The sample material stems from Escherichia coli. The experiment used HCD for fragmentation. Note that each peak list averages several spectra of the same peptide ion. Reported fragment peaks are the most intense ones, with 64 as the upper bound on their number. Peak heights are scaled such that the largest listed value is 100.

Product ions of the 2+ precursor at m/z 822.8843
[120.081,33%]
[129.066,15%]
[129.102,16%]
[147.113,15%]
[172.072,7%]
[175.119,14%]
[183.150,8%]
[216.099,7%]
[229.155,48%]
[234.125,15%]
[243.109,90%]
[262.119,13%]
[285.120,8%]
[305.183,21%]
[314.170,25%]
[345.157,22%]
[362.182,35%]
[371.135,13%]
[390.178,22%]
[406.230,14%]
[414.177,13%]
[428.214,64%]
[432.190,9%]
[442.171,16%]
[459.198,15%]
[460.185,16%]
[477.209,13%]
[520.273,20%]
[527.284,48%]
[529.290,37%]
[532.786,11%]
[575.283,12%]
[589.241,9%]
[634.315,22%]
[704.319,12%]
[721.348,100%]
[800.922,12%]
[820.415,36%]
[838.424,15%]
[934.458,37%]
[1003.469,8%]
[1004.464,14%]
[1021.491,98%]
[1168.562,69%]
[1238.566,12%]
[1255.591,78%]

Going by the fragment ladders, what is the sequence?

The precursor appears at m/z 822.8843 with charge 2+; its neutral mass is 1643.754 Da.

Stepping through the y ions from the C-terminus, beginning from water plus a proton (19.018):
y1 147.113: +128.095 = K
y3 305.183: +158.070 = a gap that could be A + S, or G + T
y4 406.230: +101.047 = T
y5 520.273: +114.043 = N
y6 634.315: +114.042 = N
y7 721.348: +87.033 = S
y8 820.415: +99.067 = V
y9 934.458: +114.043 = N
y10 1021.491: +87.033 = S
y11 1168.562: +147.071 = F
y12 1255.591: +87.029 = S
From the last y ion to the intact peptide (MH+): 389.17 = a gap (residues unknown)

Beginning at a proton (1.007), read the b ions from the N-terminus:
b 129.066: +128.059 = a gap that could be Q, or A + G
b 243.109: +114.043 = N
b 390.178: +147.069 = F
b 477.209: +87.031 = S

Partial sequence: {128.059}NFSFSNVSNNT{158.070}K.

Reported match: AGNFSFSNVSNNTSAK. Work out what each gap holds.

- AG: calculated 128.059, observed 128.059
- SA: calculated 158.069, observed 158.070
Peptide mass: 1643.754 Da (calculated).

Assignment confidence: very strong, 99%
Interpreted peaks: 120.081: immonium F | 129.066: b2 | 129.102: y1-H2O | 147.113: y1 | 172.072: internal GN | 216.099: internal NT | 234.125: internal NF-CO | 243.109: b3 | 262.119: internal NF | 305.183: y3 | 362.182: a4 | 390.178: b4 | 406.230: y4 | 459.198: b5-H2O | 460.185: b5-NH3 | 477.209: b5 | 520.273: y5 | 634.315: y6 | 704.319: y7-NH3 | 721.348: y7 | 820.415: y8 | 934.458: y9 | 1004.464: y10-NH3 | 1021.491: y10 | 1168.562: y11 | 1238.566: y12-NH3 | 1255.591: y12